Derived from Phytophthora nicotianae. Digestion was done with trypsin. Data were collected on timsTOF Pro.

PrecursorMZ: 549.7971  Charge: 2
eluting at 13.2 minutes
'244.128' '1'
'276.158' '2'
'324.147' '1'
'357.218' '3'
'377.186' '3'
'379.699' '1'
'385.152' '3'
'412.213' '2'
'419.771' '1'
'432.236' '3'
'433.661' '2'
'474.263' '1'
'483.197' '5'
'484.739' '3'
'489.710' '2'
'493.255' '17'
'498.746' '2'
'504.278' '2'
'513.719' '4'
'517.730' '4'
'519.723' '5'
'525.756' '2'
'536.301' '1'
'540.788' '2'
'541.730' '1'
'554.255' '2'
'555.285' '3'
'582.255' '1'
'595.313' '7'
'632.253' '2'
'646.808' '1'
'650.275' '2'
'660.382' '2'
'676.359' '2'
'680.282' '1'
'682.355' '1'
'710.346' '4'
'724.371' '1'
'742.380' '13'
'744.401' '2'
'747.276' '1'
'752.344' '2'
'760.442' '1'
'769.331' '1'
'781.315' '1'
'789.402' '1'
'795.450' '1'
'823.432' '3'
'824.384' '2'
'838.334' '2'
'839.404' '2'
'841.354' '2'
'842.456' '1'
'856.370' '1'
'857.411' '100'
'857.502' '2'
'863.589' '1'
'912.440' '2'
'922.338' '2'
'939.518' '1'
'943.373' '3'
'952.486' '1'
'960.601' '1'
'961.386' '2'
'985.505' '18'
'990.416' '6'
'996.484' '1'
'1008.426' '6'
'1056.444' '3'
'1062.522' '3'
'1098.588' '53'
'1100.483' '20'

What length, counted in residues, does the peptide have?
It has 9 residues.

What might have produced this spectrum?
LKDFYGVEK 0.99

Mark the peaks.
{"y2 +EK": 276.158, "y5 +YGV": 595.313, "y6 +F": 742.380, "y7 +D": 857.411, "y8 +K": 985.505, "y8++": 493.255, "b3 +LKD": 357.218, "b4 +F": 504.278, "b6 +YG": 724.371, "b7 +V": 823.432, "b8 +E": 952.486, "y7-H2O": 839.404, "y8-NH3++": 484.739, "b4-NH3++": 244.128, "a7": 795.450, "parent-H2O++": 540.788, "parent": 1098.588}